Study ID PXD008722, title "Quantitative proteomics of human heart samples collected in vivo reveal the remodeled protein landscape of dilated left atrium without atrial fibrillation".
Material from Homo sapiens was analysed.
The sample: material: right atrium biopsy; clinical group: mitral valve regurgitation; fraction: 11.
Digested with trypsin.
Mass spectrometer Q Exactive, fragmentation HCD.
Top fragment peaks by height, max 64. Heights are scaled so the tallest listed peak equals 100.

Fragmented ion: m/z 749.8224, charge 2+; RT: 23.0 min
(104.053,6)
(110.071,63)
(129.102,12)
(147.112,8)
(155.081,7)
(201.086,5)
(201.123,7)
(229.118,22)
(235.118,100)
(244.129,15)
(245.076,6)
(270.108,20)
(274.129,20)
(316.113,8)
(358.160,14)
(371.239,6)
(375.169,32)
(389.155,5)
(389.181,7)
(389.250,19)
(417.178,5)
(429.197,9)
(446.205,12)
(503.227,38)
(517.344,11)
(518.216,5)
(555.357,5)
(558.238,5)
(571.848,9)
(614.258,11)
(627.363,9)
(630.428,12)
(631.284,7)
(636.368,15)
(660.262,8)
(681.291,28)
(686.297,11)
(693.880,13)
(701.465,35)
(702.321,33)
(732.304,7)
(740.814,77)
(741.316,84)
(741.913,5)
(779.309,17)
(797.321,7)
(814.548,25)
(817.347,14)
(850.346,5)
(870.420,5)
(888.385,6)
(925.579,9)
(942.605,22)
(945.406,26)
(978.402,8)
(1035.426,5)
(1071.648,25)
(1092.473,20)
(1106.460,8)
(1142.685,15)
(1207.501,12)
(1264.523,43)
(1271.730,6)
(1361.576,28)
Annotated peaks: 147.11 [y1] | 244.13 [y2] | 375.17 [y3] | 446.21 [y4] | 503.23 [y5] | 631.28 [y6] | 702.32 [y7] | 817.35 [y8] | 888.39 [y9] | 945.41 [y10] | 1092.47 [y11] | 1207.50 [y12] | 1264.52 [y13] | 1361.58 [y14] | 681.29 [y14^2] | 235.12 [b2] | 797.32 [b8] | 129.10 [y1-18] | 614.26 [y6-17] | 274.13 [b3-18] | 389.16 [b4-18] | 779.31 [b8-18] | 850.35 [b9-18] | 978.40 [b10-18] | 1035.43 [b11-18] | 518.22 [b11-18^2] | 1106.46 [b12-18] | 740.81 [p-18^2] | 155.08 [int PG] | 270.11 [int PGD] | 417.18 [int PGDF] | 104.05 [immonium M] | 110.07 [immonium H] | 741.32 [p-18^2 13C]
Putative peptide: HPGDFGADAQGAMN[Ammonia-loss]K
P(correct): 0.75
Observed mass: 1497.630 Da